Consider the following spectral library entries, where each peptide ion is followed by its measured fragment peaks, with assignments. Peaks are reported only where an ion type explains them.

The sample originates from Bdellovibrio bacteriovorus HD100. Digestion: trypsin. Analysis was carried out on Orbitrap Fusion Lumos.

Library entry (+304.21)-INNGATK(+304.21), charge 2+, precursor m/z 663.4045
305.215	54	cleaved tag
390.303	56	a1+
418.298	100	b1+
451.319	51	y1+
532.342	23	b2+
552.367	63	y2+
623.402	30	y3+
646.386	49	b3+
654.893	59	prec-NH3++
680.425	44	y4+
703.406	15	b4+
746.448	13	a5+
774.442	53	b5+
777.440	9	y5-NH3+
794.469	26	y5+
857.480	9	b6-H2O+
875.490	33	b6+
891.487	13	y6-NH3+
908.510	85	y6+
Confidence: 95%

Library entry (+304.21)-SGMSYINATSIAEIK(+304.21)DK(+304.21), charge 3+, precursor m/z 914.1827
305.214	36	cleaved tag
392.246	24	b1+
449.268	14	b2+
451.319	80	y1+
499.828	24	y3++
556.369	20	y4++
566.347	47	y2+
580.309	44	b3+
620.889	16	y5++
656.411	21	y6++
667.340	52	b4+
756.468	17	y8++
802.412	19	a5+
812.395	19	b5-H2O+
830.401	100	b5+
908.515	38	prec-NH3+++
943.488	65	b6+
998.648	46	y3+
1057.531	36	b7+
1111.736	25	y4+
1128.565	34	b8+
1145.616	17	b16++
1146.116	28	b16++ 13C
1240.780	26	y5+
1311.809	42	y6+
1511.926	17	y8+
Confidence: 99%

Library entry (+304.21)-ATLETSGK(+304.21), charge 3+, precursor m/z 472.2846
254.674	9	y2++
305.215	15	cleaved tag
376.252	24	b1+
451.320	39	y1+
459.289	14	b2-H2O+
477.300	33	b2+
508.341	100	y2+
520.303	8	y7++
Confidence: 95%